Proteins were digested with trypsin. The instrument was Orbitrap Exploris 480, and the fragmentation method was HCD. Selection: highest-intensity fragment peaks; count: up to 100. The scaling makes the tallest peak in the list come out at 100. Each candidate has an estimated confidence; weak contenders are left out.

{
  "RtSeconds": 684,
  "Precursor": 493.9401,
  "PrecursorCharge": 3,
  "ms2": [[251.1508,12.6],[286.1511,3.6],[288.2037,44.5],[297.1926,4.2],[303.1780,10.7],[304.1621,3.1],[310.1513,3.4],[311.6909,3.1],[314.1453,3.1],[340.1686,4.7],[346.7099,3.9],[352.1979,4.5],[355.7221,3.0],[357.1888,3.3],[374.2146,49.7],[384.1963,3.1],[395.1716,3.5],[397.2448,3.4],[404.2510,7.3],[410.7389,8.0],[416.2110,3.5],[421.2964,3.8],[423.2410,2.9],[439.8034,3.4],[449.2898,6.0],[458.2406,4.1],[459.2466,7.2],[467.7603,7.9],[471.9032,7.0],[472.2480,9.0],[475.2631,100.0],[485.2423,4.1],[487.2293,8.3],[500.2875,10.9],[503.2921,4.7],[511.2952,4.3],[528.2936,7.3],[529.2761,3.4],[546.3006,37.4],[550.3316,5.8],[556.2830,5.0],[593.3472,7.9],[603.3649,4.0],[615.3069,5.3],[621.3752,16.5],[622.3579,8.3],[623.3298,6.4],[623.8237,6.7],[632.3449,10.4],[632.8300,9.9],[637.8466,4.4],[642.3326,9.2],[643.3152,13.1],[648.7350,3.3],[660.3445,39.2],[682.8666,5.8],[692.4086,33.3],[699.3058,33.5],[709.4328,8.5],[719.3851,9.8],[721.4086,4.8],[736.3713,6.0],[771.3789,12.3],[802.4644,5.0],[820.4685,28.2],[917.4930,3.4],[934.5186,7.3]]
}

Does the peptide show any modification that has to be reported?
No modifications to list.

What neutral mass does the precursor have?
It comes to 1478.798 Da, via (m/z − 1.00728) × 3.

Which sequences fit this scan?
1. VVLHTAAQNATAQR - very high

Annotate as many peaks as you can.
int LH 251.15, y2-NH3+ 286.15, y2+ 303.18, int HTA 310.15, int AQN 314.15, b7++ 346.71, int LHT 352.20, y3-NH3+ 357.19, y3+ 374.21, b8++ 410.74, a4+ 421.30, b4+ 449.29, y4-NH3+ 458.24, b9-NH3++ 459.25, b9++ 467.76, y4+ 475.26, y5-H2O+ 528.29, y5-NH3+ 529.28, y5+ 546.30, b5+ 550.33, b6-H2O+ 603.36, b6+ 621.38, y12-NH3++ 632.83, y6-H2O+ 642.33, y6-NH3+ 643.32, y6+ 660.34, b7+ 692.41, y7-NH3+ 771.38, b8-H2O+ 802.46, b8+ 820.47, b9-NH3+ 917.49, b9+ 934.52